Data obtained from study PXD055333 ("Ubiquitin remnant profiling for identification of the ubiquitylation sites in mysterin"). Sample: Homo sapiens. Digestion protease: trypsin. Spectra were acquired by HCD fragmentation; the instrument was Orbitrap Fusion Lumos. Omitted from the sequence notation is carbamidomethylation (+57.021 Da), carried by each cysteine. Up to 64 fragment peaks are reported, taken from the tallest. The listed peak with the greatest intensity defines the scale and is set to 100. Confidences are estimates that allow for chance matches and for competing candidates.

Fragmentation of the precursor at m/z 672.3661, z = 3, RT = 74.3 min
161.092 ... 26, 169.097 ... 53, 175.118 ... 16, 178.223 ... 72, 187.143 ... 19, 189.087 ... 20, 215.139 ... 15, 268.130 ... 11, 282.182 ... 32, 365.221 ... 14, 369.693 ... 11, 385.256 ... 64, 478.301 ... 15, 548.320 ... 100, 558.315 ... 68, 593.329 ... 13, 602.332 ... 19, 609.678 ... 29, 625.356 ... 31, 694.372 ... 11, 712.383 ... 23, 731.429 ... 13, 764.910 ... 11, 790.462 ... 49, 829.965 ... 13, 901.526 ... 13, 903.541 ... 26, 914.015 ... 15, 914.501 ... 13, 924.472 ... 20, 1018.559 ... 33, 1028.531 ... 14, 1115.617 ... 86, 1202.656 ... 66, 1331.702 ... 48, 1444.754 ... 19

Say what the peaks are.
175.12 [y1 +R], 385.26 [y3 +PL], 548.32 [y4 +Y], 790.46 [y5 +K[GG]], 903.54 [y6 +I], 1018.56 [y7 +D], 1115.62 [y8 +P], 558.32 [y8(2+)], 1202.66 [y9 +S], 1331.70 [y10 +E], 1444.75 [y11 +L], 829.97 [y13(2+) +IT], 914.02 [y15(2+) +PA], 189.09 [b2 +ST], 764.91 [y12-17(2+)], 268.13 [b3-18], 161.09 [a2], 169.10 [internal PA], 187.14 [internal IT-28], 215.14 [internal IT], 282.18 [internal PAI], 625.36 [internal PAITLE]

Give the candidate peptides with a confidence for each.
- STPAITLESPDIK[GG]YPLR 0.99

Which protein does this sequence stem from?
NADH-cytochrome b5 reductase 3 (CYB5R3, P00387), residues 30 to 46.